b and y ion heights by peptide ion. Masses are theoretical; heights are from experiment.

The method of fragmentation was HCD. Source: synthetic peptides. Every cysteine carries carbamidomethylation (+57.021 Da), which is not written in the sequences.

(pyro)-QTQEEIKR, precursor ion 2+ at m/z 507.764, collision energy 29
175.119(71) y1
213.087(16) b2
303.214(71) y2
337.695(11) y5^2
341.146(45) b3
401.725(28) y6^2
416.298(76) y3
452.248(11) y7^2
470.188(51) b4
545.341(97) y4
599.231(33) b5
674.383(100) y5
712.315(3) b6
802.442(12) y6

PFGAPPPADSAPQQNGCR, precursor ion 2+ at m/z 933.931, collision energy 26
302.150(4) b3
373.187(13) b4
470.240(5) b5
650.789(1) y12^2
699.315(5) y13^2
747.841(100) y14^2
783.360(2) y15^2
811.871(2) y16^2
850.409(2) b9
859.384(5) y7
930.421(1) y8
1008.479(3) b11
1017.453(5) y9
1300.570(3) y12
1397.623(6) y13
1494.675(9) y14

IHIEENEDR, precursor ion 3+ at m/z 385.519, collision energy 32
175.119(58) y1
251.150(100) b2
290.146(37) y2
364.234(41) b3
419.188(24) y3
493.277(12) b4
533.231(11) y4
622.320(4) b5
662.274(2) y5